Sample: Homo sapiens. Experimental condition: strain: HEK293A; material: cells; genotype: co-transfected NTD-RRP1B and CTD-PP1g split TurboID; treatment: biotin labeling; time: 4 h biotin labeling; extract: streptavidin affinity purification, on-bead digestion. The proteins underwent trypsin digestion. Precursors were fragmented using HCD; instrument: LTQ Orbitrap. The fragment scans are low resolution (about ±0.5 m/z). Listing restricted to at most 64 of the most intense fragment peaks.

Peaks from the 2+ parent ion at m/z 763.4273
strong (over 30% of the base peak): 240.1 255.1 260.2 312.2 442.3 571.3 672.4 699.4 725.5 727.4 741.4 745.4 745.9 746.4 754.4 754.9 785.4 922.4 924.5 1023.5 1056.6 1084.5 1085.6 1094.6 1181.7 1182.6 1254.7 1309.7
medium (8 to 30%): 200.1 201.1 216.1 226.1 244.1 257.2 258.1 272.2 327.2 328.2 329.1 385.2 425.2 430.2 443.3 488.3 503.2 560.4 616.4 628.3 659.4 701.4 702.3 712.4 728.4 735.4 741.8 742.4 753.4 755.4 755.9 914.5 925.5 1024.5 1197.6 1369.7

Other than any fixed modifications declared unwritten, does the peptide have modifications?
No, there is none to report.

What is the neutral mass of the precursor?
1524.840 Da, i.e. (m/z − 1.00728) × 2.

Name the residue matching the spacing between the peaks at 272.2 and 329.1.
Observed 56.9, residue mass 57.0, matched to glycine (G).

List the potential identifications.
AQQSAVRLTEIGPR
Posterior probability: 0.99

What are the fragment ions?
272.2: y2 | 329.1: y3 | 442.3: y4 | 571.3: y5 | 672.4: y6 | 785.4: y7 | 200.1: b2 | 328.2: b3 | 741.4: b7 | 1084.5: b10 | 1197.6: b11 | 1254.7: b12 | 425.2: y4-17 | 754.4: parent-18^2 | 443.3: y4 isotope | 1085.6: b10 isotope

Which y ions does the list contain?
y2, y3, y4, y5, y6 and y7.

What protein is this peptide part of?
Suppressor of SWI4 1 homolog (PPAN, Q9NQ55), residues 265 to 278.

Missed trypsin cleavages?
1 in total, after R7.